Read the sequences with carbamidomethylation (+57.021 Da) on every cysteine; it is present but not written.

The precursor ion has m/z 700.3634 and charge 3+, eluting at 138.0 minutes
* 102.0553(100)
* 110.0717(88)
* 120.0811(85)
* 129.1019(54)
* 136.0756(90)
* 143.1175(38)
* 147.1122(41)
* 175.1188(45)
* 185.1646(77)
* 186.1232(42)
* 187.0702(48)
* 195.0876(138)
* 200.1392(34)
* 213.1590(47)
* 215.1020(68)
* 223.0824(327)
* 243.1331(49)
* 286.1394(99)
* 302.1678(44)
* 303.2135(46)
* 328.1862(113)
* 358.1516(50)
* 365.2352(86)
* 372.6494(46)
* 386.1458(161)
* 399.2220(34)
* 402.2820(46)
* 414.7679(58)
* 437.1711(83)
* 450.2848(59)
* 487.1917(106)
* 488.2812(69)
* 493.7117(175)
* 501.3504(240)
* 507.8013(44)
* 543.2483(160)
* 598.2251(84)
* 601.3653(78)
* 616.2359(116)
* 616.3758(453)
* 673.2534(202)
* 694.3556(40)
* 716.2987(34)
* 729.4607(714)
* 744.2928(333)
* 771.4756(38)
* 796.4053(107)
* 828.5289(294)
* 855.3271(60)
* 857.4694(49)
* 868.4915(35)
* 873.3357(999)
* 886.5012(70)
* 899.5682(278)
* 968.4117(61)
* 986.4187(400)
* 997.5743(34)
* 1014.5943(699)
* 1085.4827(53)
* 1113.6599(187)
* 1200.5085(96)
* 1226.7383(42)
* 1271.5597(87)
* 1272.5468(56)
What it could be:
1. (+27.99)-GHYTEGAELVDAVLDVVRK: probable, 85%
Calculated mass: 2098.0695 Da
Share of listed intensity explained: 92%
Cleavages seen: 17 of 18
Protein's organism: Mus musculus
Measured neutral mass: 2098.068 Da
Fragment assignments: {"y1": 147.11, "y2": 303.21, "y3": 402.28, "y4": 501.35, "y5": 616.38, "y6": 729.46, "y6^2+": 365.24, "y7": 828.53, "y7^2+": 414.77, "y8": 899.57, "y8^2+": 450.28, "y9": 1014.59, "y9^2+": 507.80, "y10": 1113.66, "y11": 1226.74, "y16^2+": 857.47, "b2": 223.08, "b3": 386.15, "b4": 487.19, "b5": 616.24, "b6": 673.25, "b7": 744.29, "b7^2+": 372.65, "b8": 873.34, "b8^2+": 437.17, "b9": 986.42, "b9^2+": 493.71, "b10": 1085.48, "b10^2+": 543.25, "b11": 1200.51, "b12": 1271.56, "y1-18": 129.10, "y9-17": 997.57, "b5-18": 598.23, "b8-18": 855.33, "b9-18": 968.41, "a2": 195.09, "a3": 358.15, "a7": 716.30, "parent-18^3+": 694.36, "internal-LV-28": 185.16, "internal-EG": 187.07, "internal-LV": 213.16, "internal-VD": 215.10, "internal-EL": 243.13, "internal-VDA": 286.14, "internal-LVD": 328.19, "internal-LVDA": 399.22, "immonium E": 102.06, "immonium H": 110.07, "immonium Y": 136.08}

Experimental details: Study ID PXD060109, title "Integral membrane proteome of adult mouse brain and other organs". Organism of origin: Mus musculus. Experimental condition: genotype: wild type; material: forebrain; extract: integral membrane fraction (carbonate-extracted); time: adult. The digest was prepared with trypsin.